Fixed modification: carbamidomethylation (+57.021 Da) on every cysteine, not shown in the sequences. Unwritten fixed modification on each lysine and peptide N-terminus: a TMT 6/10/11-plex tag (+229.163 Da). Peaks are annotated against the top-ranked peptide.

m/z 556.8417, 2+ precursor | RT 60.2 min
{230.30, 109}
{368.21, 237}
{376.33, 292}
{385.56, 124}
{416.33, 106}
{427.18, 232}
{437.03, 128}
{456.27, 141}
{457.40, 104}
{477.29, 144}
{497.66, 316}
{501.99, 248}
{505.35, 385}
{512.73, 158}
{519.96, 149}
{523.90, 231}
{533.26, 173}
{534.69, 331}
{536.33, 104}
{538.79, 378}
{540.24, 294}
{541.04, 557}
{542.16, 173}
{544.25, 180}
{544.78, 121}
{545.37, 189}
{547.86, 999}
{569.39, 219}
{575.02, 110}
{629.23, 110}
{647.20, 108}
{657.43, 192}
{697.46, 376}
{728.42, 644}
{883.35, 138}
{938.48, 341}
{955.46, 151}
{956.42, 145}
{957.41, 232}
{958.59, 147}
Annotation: 456.27 y4, 569.39 y5, 697.46 y6, 416.33 b1, 544.25 b2, 657.43 b3, 728.42 b4, 938.48 b6, 368.21 y3-NH3, 547.86 precursor-H2O^2+
Match: WQLAPLR
Est. probability: 0.98
Molecular formula: C50[13C]4H86N13[15N]O11; Theoretical neutral mass: 1111.6705 Da; Error: -1.5 ppm; Matched intensity: 36%; Backbone bonds with an ion: 5 of 6; Taxon: Mus musculus; Precursor neutral mass: 1111.669 Da

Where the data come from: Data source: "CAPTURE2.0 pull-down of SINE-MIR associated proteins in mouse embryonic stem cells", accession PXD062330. Sample: Mus musculus. The enzyme used for digestion was trypsin. MS/MS on Orbitrap Eclipse, fragmentation by CID. Fragments were measured at unit resolution, so match them within 0.5 m/z.